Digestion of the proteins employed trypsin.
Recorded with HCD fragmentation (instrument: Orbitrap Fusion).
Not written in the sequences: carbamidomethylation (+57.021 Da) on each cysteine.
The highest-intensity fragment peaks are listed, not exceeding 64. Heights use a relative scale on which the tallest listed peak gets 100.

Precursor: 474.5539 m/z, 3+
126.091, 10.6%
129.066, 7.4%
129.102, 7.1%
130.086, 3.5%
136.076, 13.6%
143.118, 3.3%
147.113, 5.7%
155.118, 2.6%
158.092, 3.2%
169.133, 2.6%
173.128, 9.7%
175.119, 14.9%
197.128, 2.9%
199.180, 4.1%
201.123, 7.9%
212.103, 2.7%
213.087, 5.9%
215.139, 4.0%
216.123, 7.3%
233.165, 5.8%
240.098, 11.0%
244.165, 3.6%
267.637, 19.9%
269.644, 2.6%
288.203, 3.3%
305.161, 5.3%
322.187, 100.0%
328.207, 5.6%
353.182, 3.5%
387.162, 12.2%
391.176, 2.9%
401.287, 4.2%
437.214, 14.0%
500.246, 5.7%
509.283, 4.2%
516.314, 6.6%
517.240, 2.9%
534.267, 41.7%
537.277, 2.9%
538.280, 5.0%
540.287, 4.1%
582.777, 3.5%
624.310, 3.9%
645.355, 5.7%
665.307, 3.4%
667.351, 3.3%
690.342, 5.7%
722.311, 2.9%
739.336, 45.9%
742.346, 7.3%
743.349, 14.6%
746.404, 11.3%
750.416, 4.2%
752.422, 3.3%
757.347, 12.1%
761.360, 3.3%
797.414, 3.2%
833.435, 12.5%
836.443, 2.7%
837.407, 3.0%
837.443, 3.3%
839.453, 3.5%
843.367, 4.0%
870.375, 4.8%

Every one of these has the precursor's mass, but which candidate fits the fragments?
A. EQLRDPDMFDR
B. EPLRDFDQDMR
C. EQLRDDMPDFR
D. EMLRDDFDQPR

EQLRDDMPDFR (C). Count of matched b and y ions: 3 for A, 2 for B, 8 for C and 1 for D.

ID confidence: 0.99
Labelled peaks:
175.12 → y1 +R
322.19 → y2 +F
437.21 → y3 +D
534.27 → y4 +P
267.64 → y4++
665.31 → y5 +M
582.78 → y9++
757.35 → b6
158.09 → y1-NH3
305.16 → y2-NH3
517.24 → y4-NH3
240.10 → b2-H2O
353.18 → b3-H2O
509.28 → b4-H2O
624.31 → b5-H2O
739.34 → b6-H2O
870.38 → b7-H2O
213.09 → int PD
387.16 → int RDD
500.25 → int LRDD